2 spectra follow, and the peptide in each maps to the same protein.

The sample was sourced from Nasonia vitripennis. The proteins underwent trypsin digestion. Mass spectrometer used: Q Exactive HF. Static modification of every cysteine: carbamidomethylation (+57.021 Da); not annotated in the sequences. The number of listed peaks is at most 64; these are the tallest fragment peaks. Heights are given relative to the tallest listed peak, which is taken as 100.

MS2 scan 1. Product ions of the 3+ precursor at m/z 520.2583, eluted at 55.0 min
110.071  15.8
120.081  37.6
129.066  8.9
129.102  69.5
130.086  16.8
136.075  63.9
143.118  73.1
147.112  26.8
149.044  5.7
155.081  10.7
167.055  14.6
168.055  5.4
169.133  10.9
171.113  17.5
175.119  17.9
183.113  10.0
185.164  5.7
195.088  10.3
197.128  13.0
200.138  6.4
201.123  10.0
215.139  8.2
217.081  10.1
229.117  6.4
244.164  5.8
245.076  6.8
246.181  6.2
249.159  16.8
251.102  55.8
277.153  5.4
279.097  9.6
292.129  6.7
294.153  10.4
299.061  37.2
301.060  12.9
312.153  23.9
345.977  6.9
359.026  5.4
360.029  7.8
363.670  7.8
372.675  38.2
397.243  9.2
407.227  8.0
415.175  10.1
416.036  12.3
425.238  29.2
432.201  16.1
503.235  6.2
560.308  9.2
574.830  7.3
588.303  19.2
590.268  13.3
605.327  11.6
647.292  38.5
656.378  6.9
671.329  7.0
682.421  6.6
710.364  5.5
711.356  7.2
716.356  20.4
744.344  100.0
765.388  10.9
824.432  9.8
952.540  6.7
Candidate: PVDLYQVPGSAPCR (prob. 90%)
What each peak is:
immonium Y 136.075
a2+ 169.133
y1+ 175.119
b2+ 197.128
b3+ 312.153
y7-H2O++ 363.670
y7++ 372.675
a4+ 397.243
b4-H2O+ 407.227
y3-NH3+ 415.175
b4+ 425.238
y3+ 432.201
y4+ 503.235
a5+ 560.308
b5+ 588.303
y5+ 590.268
y6+ 647.292
b6+ 716.356
y7+ 744.344

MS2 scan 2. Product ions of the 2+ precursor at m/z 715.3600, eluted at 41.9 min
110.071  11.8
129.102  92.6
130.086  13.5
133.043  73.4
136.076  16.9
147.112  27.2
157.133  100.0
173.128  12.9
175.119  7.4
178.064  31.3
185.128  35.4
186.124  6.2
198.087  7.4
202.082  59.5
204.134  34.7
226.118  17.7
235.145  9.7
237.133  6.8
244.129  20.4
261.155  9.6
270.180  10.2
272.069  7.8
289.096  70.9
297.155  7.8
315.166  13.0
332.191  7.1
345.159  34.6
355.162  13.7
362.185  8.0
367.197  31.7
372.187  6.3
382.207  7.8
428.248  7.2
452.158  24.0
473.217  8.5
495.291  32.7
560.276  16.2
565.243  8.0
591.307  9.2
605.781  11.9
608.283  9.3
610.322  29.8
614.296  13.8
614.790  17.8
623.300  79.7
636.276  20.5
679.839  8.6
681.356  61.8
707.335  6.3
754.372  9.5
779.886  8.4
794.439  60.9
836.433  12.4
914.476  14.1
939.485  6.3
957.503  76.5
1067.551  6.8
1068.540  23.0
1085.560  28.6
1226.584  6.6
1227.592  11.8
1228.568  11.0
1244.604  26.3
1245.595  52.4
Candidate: AICQYLADKYGK (prob. 99%)
What each peak is:
y1-H2O+ 129.102
y1-NH3+ 130.086
immonium C(cam) 133.043
immonium Y 136.076
y1+ 147.112
a2+ 157.133
b2+ 185.128
y2-H2O+ 186.124
y2+ 204.134
DK internal 244.129
CQ internal 289.096
ADK internal 315.166
b3+ 345.159
y3+ 367.197
LADK internal 428.248
CQY internal 452.158
b4+ 473.217
y4+ 495.291
ICQY internal 565.243
a5+ 608.283
y5+ 610.322
y10-H2O++ 614.296
y10-NH3++ 614.790
y10++ 623.300
b5+ 636.276
y11++ 679.839
y6+ 681.356
y7+ 794.439
y8-H2O+ 939.485
y8+ 957.503
y9-H2O+ 1067.551
y9-NH3+ 1068.540
y9+ 1085.560
b10+ 1226.584
y10-NH3+ 1228.568
y10+ 1245.595

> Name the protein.
Uncharacterized protein (100114423, A0A7M6UDL5).

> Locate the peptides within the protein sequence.
PVDLYQVPGSAPCR (2-15), AICQYLADKYGK (69-80).

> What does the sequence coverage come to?
12% (26 of 215 residues).